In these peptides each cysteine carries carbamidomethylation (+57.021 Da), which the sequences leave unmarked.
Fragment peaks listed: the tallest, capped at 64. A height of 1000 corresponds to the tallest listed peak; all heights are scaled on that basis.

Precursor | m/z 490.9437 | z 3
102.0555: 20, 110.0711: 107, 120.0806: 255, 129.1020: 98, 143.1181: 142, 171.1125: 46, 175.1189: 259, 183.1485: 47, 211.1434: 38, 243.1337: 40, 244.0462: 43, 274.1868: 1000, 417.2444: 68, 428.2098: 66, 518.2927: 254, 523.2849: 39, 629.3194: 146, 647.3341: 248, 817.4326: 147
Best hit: QGLELLGLETLER, high, 99%
Elemental formula: C64H111N17O22
Error: +0.2 ppm
Ion assignments:
immonium E 102.0555
int GL-CO 143.1181
int GL 171.1125
y1 175.1189
int LE 243.1337
y3 417.2444
b4 428.2098
y4 518.2927
b5-H2O 523.2849
y5-H2O 629.3194
y5 647.3341
y7 817.4326

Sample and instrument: Sample: Pseudomonas putida KT2440. The proteins underwent trypsin digestion. Instrument: LTQ Orbitrap XL.